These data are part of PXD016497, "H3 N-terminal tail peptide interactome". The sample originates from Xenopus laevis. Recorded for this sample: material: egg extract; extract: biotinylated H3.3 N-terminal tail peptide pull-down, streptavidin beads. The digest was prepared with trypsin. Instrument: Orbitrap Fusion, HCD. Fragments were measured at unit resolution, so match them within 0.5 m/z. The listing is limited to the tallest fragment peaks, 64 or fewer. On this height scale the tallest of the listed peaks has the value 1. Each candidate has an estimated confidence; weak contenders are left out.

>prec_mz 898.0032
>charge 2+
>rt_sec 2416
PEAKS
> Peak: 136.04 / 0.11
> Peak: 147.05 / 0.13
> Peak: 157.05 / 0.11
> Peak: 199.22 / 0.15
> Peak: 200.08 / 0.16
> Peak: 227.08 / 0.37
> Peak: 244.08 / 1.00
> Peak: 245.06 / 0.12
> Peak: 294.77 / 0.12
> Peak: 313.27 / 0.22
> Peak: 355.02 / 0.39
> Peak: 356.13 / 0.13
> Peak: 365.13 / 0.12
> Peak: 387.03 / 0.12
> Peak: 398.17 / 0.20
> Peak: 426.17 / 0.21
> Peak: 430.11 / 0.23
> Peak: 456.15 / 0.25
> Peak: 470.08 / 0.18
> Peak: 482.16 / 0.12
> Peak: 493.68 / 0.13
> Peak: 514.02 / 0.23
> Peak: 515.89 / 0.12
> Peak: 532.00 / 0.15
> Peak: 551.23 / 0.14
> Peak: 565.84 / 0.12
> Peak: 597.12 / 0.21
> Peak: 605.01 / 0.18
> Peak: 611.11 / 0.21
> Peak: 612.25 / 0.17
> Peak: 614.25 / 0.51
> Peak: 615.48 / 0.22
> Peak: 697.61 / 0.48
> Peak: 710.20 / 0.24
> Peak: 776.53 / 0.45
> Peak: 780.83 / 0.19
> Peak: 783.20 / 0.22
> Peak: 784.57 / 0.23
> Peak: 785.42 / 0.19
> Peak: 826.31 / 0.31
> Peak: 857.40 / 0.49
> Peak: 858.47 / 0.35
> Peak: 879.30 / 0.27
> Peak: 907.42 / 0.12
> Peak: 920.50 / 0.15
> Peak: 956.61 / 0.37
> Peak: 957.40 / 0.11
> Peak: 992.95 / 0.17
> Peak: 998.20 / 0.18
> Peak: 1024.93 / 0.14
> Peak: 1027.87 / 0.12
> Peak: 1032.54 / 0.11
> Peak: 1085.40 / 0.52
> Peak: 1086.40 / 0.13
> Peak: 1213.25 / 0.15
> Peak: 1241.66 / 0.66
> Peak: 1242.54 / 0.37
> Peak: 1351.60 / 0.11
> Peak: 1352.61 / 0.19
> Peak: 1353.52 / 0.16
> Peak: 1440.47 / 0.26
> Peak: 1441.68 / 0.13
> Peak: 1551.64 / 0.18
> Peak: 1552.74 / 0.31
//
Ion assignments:
147.05	y1
199.22	a2
227.08	b2
244.08	y2
355.02	b3
356.13	b3 isotope
398.17	a4
426.17	b4
430.11	y4
611.11	b6
710.20	b7
776.53	b15++
857.40	y8
920.50	b9-H2O
956.61	y9
1085.40	y10
1086.40	y10 isotope
1241.66	y12
1242.54	y12 isotope
1351.60	y13-H2O
1352.61	y13-NH3
1353.52	y13-NH3 isotope
1440.47	y14
1551.64	b15
Top hit: LLQAQGVEVPSKDSVPK (confidence 99%)
Mods: none; Theoretical neutral mass: 1793.9887 Da; Intensity explained: 49%; Measured neutral mass: 1793.992 Da; Stretches of unproven order: P10-D13, S14-V15